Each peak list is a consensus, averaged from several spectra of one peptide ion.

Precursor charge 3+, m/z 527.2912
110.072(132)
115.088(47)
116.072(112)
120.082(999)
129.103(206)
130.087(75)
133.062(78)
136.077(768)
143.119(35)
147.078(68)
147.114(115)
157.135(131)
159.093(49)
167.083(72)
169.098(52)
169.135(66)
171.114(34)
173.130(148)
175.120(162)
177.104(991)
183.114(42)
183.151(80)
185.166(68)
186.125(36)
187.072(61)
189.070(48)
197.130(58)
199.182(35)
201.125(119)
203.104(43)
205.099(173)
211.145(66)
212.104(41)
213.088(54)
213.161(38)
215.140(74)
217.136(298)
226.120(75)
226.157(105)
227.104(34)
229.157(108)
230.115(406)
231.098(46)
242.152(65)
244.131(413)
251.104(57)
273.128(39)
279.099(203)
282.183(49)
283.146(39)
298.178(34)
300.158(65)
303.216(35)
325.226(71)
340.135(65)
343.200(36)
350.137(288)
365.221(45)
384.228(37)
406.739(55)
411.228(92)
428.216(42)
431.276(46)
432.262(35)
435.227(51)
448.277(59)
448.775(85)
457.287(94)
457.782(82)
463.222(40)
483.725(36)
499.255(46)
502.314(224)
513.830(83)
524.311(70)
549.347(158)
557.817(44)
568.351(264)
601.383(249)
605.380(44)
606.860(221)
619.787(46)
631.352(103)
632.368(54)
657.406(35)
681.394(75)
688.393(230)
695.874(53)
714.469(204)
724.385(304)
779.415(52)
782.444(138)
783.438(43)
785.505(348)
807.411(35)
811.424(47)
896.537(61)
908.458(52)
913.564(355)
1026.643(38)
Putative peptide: GFYDAIQALVAQRK [99%]
Modifications: none | Bonds covered: 12 of 13 | From protein: Phosphoribosylformylglycinamidine synthase (purL, P15254)
Ions assigned: 120.082: immonium F, 129.103: y1-H2O, 130.087: y1-NH3, 136.077: immonium Y, 143.119: int VA-CO, 147.114: y1, 171.114: int VA, 177.104: a2, 185.166: int LV-CO, 187.072: int DA, 205.099: b2, 213.161: int LV, 242.152: int IQ, 251.104: int YD-CO, 279.099: int YD, 300.158: int DAI, 303.216: y2, 350.137: int YDA, 384.228: int AIQA, 428.216: int DAIQ, 431.276: y3, 448.775: y8-NH3++, 457.287: y8++, 457.782: y8++ 13C, 463.222: int YDAI, 502.314: y4, 513.830: y9++, 549.347: y10++, 601.383: y5, 606.860: y11++, 688.393: y12++, 714.469: y6, 785.505: y7, 896.537: y8-NH3, 913.564: y8, 1026.643: y9

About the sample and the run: Sample organism: Escherichia coli. MS2 fragmentation method: HCD.